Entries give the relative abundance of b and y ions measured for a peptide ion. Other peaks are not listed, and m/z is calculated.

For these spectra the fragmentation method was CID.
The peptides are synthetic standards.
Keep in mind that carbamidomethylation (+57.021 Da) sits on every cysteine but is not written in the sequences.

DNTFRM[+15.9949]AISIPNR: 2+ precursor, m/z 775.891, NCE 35
230.077 | 1% b2
289.162 | 1% y2
331.125 | 1% b3
350.211 | 1% y6 2+
386.215 | 8% y3
459.247 | 1% y8 2+
478.193 | 1% b4
483.229 | 1% b8 2+
499.299 | 3% y4
537.298 | 1% y9 2+
583.287 | 1% b10 2+
586.331 | 4% y5
631.814 | 1% b11 2+
634.294 | 4% b5
661.356 | 2% y11 2+
699.415 | 2% y6
718.377 | 100% y12 2+
770.452 | 2% y7
781.330 | 1% b6
852.367 | 1% b7
917.487 | 3% y8
965.451 | 2% b8
1052.483 | 1% b9
1073.588 | 1% y9
1165.567 | 10% b10
1262.620 | 1% b11
1376.663 | 3% b12

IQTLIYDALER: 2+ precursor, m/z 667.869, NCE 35
242.150 | 23% b2
304.162 | 6% y2
343.198 | 12% b3
417.246 | 6% y3
440.232 | 1% y7 2+
456.282 | 15% b4
488.283 | 9% y4
547.298 | 1% y9 2+
569.366 | 26% b5
603.310 | 21% y5
611.327 | 8% y10 2+
732.429 | 9% b6
766.373 | 78% y6
847.456 | 5% b7
879.457 | 53% y7
918.493 | 2% b8
992.541 | 27% y8
1031.577 | 7% b9
1093.589 | 100% y9
1160.620 | 3% b10
1221.647 | 1% y10

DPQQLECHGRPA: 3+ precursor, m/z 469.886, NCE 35
172.108 | 1% y3 2+
187.108 | 3% y2
213.087 | 9% b2
269.148 | 6% y5 2+
341.146 | 8% b3
343.209 | 1% y3
349.164 | 50% y6 2+
400.230 | 16% y4
413.685 | 67% y7 2+
504.714 | 5% b8 2+
534.256 | 100% y9 2+
537.289 | 11% y5
582.288 | 15% b5
598.285 | 42% y10 2+
646.812 | 3% y11 2+
659.802 | 1% b11 2+
697.320 | 7% y6
711.331 | 7% b6
826.362 | 2% y7
871.361 | 2% b7
939.447 | 1% y8